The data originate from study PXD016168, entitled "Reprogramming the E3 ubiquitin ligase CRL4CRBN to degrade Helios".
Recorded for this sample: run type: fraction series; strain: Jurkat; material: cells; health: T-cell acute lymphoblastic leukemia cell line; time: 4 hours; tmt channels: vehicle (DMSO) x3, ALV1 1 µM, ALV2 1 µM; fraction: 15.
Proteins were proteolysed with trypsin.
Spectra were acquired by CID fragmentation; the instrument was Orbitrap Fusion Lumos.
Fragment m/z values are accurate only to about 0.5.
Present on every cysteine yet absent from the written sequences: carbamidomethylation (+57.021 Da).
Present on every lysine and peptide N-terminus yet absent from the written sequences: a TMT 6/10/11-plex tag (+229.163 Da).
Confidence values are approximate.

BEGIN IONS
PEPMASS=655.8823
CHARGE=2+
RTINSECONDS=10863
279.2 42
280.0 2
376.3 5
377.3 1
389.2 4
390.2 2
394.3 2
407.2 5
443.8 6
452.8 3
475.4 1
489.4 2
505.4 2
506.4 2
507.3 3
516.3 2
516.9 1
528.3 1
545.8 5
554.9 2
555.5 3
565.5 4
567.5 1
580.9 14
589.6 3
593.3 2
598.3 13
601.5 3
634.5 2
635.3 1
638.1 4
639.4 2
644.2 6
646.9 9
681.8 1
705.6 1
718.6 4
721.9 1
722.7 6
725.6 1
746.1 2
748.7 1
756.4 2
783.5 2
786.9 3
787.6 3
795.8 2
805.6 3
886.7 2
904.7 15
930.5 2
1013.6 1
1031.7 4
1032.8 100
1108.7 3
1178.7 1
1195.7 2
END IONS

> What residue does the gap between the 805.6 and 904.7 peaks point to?
Observed difference: 99.1. Matching residue: valine (V). Residue mass: 99.1.

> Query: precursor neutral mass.
The neutral mass is 1309.750 Da, from (m/z − 1.00728) × 2.

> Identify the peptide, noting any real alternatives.
VLIYSVQPY
Reliability: 99%
Also possible: none

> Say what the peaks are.
- 279.2: y2
- 407.2: y3
- 555.5: b3
- 718.6: b4
- 805.6: b5
- 904.7: b6
- 1032.8: b7
- 389.2: y3-H2O
- 787.6: b5-H2O
- 646.9: prec-H2O++

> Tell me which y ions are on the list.
y2 and y3.

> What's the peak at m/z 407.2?
The peak at m/z 407.2 belongs to y3, i.e. the last 3 residues (QPY), charge 1+.